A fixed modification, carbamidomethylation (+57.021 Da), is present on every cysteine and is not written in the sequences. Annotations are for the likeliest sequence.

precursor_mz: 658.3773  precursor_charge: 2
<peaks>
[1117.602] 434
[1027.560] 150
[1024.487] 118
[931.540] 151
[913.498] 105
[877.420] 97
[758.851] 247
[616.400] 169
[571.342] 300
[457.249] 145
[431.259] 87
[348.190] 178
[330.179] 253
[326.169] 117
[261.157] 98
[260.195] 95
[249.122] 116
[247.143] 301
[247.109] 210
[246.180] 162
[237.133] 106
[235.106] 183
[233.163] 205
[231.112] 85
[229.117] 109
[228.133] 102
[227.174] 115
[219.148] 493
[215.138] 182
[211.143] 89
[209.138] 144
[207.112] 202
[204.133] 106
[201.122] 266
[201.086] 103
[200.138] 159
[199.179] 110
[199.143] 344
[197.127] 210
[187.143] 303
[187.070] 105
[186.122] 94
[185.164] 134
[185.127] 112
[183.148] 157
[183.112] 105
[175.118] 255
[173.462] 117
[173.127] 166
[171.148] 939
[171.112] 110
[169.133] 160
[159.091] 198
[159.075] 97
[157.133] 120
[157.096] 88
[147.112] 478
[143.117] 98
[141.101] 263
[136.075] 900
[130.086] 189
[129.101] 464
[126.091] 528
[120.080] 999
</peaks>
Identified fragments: y1 147.112; y2 246.180; y6 616.400; y9 931.540; y11 1117.602; b2 199.143; y1-H2O 129.101; y1-NH3 130.086; a2 171.148
Suggested sequence: VVGEDTVTGLVVK
ID confidence: fairly high
PTMs: none | Chemical formula: C58H102N14O20 | Calculated mass: 1314.7395 Da | Matched intensity: 24% | Bond coverage: 5 of 12 | Observed mass: 1314.740 Da | Order taken from the database: G3-E4, D5-V7, T8-V11

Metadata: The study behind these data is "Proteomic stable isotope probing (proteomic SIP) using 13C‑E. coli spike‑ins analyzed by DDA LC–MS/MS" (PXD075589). The sample: organism: mouse gut microbiome with Escherichia coli spike-in; material: feces peptides spiked with E. coli peptides; treatment: 13C-labeled E. coli peptide spike-in; dose: 50 atom% 13C. Digest: trypsin. The fragmentation method was HCD, and the measurements were made on Orbitrap Fusion.